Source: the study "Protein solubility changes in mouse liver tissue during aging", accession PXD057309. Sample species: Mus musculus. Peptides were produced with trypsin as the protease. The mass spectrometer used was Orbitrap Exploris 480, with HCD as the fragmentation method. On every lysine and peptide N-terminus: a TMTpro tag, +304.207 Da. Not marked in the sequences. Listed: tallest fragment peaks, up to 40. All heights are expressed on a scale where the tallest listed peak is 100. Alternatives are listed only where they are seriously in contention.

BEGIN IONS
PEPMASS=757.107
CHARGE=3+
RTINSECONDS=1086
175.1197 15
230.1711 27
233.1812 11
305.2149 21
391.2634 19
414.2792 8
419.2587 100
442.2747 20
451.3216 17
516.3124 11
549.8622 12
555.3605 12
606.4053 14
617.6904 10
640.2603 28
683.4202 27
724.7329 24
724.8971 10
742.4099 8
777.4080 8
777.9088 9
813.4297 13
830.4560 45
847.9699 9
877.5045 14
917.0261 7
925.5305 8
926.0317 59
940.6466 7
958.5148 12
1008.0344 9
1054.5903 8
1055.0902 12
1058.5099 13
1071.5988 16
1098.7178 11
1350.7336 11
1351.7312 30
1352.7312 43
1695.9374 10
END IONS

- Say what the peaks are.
  451.3216 y1
940.6466 y3
1098.7178 y5
549.8622 y5 2+
606.4053 y6 2+
877.5045 y11 2+
926.0317 y12 2+
617.6904 y12 3+
419.2587 b1
516.3124 b2
742.4099 b4
1058.5099 b7
917.0261 y12-H2O 2+
391.2634 a1
640.2603 internal-PPENSD
305.2149 intact tag

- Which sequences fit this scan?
  NPPENSDIGTGKK (confidence 99%)